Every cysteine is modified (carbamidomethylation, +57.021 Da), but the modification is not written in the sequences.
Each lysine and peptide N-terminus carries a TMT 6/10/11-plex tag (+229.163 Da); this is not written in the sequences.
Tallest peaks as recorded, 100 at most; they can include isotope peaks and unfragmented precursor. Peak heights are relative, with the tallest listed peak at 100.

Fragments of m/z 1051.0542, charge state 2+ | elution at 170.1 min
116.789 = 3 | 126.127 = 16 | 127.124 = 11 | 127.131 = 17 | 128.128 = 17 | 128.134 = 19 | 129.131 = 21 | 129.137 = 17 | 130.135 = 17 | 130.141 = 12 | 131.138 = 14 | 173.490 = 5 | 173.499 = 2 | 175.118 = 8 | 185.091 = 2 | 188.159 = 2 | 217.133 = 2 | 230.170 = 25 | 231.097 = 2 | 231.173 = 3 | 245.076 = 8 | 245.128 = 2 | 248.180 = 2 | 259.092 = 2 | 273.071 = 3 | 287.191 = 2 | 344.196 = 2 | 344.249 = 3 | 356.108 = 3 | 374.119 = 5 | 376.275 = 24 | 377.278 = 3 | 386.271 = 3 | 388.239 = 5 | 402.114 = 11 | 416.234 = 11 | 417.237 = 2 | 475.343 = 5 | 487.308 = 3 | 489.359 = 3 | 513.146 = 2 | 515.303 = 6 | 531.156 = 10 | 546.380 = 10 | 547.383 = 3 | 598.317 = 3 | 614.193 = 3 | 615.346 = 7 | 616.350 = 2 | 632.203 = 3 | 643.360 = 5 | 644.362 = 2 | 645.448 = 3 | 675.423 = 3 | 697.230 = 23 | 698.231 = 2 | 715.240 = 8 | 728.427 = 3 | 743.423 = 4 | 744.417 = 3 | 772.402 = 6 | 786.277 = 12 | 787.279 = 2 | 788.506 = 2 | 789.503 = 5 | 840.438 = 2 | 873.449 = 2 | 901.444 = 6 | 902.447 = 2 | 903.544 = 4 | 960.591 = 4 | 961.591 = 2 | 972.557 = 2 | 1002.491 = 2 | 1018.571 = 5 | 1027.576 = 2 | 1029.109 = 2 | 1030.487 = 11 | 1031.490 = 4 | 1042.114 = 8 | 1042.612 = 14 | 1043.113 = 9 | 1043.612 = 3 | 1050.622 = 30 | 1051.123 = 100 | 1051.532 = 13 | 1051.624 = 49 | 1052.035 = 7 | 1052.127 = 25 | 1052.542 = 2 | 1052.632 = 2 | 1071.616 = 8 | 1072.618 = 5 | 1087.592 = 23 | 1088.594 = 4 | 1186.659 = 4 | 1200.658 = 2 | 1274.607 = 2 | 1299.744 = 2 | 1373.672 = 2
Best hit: GEVQEEEPFVLPLTER [confident]
Formula: C91[13C]4H150N21[15N]O31 | Monoisotopic mass: 2100.0942 Da | Error: -0.2 ppm | Explained intensity: 37% | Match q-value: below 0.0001 | Residues the ladder does not order: P8-F9, P12-E15
Explained peaks:
126.127: tag reporter
127.124: tag reporter
127.131: tag reporter
128.128: tag reporter
128.134: tag reporter
129.131: tag reporter
129.137: tag reporter
130.135: tag reporter
130.141: tag reporter
131.138: tag reporter
175.118: y1
230.170: tag ion
231.173: tag ion 13C
287.191: b1
344.196: internal PFV
388.239: a2
416.234: b2
417.237: b2 13C
487.308: a3
515.303: b3
598.317: y5-NH3
615.346: y5
616.350: y5 13C
643.360: b4
644.362: b4 13C
728.427: y6
772.402: b5
873.449: a6
901.444: b6
902.447: b6 13C
1002.491: a7
1030.487: b7
1031.490: b7 13C
1071.616: y9
1072.618: y9 13C
1200.658: y10
1274.607: b9
1373.672: b10
Probably mixed in: REVENVAITALEGLK (2+, m/z 1050.62): y1 376.275, y2 489.359, y3 546.380, y4 675.423, b4 743.423, y5 788.506, y7 960.591, b7 1027.576

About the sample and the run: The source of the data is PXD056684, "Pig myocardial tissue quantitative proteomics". Sample organism: Sus scrofa domesticus. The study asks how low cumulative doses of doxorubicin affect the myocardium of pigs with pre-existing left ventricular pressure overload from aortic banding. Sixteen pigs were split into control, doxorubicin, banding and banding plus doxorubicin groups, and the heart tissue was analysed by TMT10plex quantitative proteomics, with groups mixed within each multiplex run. Recorded for this sample: strain: Large White; material: myocardial tissue. Proteolytic enzyme: trypsin. Which instrument and fragmentation? Orbitrap Fusion and HCD.